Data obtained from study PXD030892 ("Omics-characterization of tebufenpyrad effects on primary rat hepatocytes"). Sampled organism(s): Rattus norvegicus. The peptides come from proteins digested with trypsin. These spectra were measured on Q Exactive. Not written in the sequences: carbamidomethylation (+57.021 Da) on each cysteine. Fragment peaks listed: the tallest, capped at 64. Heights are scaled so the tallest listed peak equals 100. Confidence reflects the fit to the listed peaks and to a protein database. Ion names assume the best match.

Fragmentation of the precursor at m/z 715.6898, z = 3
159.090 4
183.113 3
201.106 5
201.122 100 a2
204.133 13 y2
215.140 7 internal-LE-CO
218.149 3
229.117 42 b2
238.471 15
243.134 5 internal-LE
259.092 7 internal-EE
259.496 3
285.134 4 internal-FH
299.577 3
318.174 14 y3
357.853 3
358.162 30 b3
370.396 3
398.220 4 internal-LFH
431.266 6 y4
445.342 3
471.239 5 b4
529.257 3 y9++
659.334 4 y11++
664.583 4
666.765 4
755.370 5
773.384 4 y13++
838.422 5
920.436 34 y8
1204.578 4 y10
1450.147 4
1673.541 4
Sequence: DLEIEEVLFHPNYDINGK 99%
Elemental formula: C97H145N23O32 | Mass error: +2.3 ppm | Bond coverage: 11 of 17 | Measured neutral mass: 2144.048 Da | Order not fixed by the main ion series: D1-L2, E6-V7, P11-D14, G17-K18